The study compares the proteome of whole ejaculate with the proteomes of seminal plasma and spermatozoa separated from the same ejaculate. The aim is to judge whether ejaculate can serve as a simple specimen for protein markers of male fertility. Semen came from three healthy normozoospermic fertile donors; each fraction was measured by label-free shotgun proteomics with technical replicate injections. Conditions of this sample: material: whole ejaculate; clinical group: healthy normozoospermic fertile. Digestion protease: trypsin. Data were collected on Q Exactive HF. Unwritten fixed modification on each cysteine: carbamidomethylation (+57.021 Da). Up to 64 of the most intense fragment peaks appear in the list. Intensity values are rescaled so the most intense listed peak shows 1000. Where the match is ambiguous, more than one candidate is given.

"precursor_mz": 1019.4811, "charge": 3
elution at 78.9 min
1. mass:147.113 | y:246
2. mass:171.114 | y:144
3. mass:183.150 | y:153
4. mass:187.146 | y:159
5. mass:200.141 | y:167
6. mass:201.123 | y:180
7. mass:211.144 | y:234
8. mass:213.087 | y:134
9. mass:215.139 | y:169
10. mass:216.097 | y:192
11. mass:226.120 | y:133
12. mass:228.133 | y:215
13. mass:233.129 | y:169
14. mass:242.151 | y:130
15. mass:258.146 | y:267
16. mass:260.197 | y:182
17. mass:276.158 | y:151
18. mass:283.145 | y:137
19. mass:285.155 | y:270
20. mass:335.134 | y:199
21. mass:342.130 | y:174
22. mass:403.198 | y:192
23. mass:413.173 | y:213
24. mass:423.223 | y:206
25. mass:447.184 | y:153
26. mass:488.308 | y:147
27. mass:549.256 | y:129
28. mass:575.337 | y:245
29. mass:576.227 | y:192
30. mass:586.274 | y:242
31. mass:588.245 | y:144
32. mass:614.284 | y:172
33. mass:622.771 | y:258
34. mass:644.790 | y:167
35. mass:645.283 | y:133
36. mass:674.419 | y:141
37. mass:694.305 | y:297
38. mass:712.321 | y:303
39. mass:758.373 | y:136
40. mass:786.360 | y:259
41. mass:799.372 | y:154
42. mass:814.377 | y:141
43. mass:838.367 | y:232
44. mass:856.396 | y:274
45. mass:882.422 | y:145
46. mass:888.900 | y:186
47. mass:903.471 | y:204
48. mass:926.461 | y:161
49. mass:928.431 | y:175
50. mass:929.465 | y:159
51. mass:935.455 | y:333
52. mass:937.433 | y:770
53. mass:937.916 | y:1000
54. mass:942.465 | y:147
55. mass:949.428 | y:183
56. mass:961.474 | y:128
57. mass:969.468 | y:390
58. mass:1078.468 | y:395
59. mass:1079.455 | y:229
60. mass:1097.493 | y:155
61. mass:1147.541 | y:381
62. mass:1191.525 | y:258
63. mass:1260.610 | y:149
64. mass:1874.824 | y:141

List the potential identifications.
YPDEAPLYEIFSQENLEDNDVSDILK
Probability correct: 98%
Close rivals: n/a

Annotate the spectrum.
mz,ion
147.113,y1
187.146,y3++
233.129,a2
260.197,y2
342.130,internal-PDE
488.308,y4
575.337,y5
576.227,b5
674.419,y6
758.373,a7
786.360,b7
903.471,y8
949.428,b8
1078.468,b9
1147.541,y10
1260.610,y11

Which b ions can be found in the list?
b5, b7, b8 and b9.

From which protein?
RWD domain-containing protein 1 (RWDD1, Q9H446), residues 60 to 85.

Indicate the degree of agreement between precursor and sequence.
+0.9 ppm, based on a calculated m/z of 1019.4801.

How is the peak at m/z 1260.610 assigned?
m/z 1260.610 is labelled y11, which refers to the last 11 residues (LEDNDVSDILK), charge 1+.